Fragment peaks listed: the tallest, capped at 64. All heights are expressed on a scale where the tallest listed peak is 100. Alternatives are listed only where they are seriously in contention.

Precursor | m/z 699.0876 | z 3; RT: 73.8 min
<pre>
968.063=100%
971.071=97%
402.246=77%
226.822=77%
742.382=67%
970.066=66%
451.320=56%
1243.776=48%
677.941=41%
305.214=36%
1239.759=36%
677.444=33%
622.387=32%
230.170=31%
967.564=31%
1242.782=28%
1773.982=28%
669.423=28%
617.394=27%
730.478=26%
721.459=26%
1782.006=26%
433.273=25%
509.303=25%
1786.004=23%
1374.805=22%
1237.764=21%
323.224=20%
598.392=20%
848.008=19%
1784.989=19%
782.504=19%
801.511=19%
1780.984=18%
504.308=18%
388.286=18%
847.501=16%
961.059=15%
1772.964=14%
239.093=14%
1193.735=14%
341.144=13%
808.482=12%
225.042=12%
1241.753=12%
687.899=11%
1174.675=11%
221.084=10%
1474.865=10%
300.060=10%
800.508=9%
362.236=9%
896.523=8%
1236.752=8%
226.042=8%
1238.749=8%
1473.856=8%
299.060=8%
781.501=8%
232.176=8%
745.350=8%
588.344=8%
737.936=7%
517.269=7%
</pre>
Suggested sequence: (tmtpro)-GFLVSLK(tmtpro)PQDVQR (near certain, 99%)
Organism: Bdellovibrio bacteriovorus
Neutral mass: 2094.241 Da
Order not fixed by the main ion series: P8-Q9, V11-Q12
Assignments:
cleaved tag: 305.21
PQD internal: 341.14
b1: 362.24
y3: 402.25
b2: 509.30
y4: 517.27
b3: 622.39
b7²⁺: 677.44
b7²⁺+i: 677.94
y9²⁺: 687.90
b4: 721.46
SLK(tmtpro)P internal: 730.48
y6: 742.38
b5: 808.48
b10²⁺: 847.50
b10²⁺+i: 848.01
b12²⁺: 961.06
y7: 1174.68
y9: 1374.81
y10: 1473.86
y10+i: 1474.87

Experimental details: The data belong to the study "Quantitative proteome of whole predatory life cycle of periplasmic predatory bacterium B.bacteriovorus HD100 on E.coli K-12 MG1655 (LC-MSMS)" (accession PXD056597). In terms of species, the sample is from Bdellovibrio bacteriovorus HD100. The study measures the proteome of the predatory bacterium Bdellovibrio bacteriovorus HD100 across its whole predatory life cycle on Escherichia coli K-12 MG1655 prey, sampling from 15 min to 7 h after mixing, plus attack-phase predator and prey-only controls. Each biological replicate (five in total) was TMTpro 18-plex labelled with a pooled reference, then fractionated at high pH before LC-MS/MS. Recorded for this sample: strain: HD100 and K-12 MG1655; material: cell pellet; genotype: wild type; medium: Ca/HEPES buffer. Proteolysis was carried out with trypsin. The measurements were made on Orbitrap Fusion Lumos.